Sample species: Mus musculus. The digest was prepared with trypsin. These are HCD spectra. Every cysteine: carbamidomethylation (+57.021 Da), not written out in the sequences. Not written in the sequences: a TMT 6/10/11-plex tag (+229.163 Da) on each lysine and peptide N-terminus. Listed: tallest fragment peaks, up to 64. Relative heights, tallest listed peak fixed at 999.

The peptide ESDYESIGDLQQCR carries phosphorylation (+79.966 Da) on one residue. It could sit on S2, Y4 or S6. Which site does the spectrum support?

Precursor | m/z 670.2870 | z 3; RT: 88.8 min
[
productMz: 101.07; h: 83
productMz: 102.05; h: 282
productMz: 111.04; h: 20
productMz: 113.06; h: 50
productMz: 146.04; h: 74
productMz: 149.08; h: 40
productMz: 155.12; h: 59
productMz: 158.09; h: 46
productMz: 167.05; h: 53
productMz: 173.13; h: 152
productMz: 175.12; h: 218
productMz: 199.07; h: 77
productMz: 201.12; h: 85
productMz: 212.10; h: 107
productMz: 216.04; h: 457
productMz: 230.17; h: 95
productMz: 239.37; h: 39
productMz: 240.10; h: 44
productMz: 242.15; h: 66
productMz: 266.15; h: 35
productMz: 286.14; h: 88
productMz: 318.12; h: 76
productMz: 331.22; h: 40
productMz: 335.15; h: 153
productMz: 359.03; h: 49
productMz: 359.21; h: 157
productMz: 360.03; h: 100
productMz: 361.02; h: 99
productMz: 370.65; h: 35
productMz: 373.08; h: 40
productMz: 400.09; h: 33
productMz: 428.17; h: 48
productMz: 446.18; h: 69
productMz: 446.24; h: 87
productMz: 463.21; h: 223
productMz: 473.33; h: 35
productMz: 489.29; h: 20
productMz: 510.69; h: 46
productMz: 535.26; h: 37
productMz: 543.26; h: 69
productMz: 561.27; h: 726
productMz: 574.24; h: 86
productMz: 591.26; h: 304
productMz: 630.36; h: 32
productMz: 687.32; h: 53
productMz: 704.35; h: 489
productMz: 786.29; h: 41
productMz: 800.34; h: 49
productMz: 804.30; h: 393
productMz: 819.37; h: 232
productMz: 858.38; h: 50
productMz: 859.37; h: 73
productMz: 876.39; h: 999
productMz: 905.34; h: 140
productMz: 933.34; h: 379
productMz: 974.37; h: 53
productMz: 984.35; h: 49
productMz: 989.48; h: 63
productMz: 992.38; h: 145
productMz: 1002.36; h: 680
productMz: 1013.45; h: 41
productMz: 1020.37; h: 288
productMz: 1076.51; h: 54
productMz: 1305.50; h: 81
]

The modification resides on Y4; written in full, ESDY(+79.97)ESIGDLQQCR. On the basis of b2+ at 446.24 and b3+ at 561.27, the site that fits is Y4, not S2. Y4 fits b4+ at 804.30, b5+ at 933.34 and y9+ at 1076.51; the alternative, S6, fails to.

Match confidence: 0.99
Fragment assignments: y1+ (175.12); y2+ (335.15); y3+ (463.21); y4+ (591.26); y5+ (704.35); y6+ (819.37); y7+ (876.39); y8+ (989.48); y9+ (1076.51); b1+ (359.21); b2+ (446.24); b3+ (561.27); b4+ (804.30); b5+ (933.34); b6+ (1020.37); b9+ (1305.50); y1-NH3+ (158.09); y2-NH3+ (318.12); y3-NH3+ (446.18); y4-NH3+ (574.24); y5-NH3+ (687.32); y7-H2O+ (858.38); y7-NH3+ (859.37); b3-H2O+ (543.26); b4-H2O+ (786.29); b6-H2O+ (1002.36); a1+ (331.22); a5+ (905.34); a6+ (992.38); int SI-CO (173.13); int SI (201.12); int LQ (242.15); int IGD (286.14); int Y(+79.97)E (373.08); Imm-Q (101.07); Imm-E (102.05); Imm-Y(ph) (216.04); tag ion (230.17)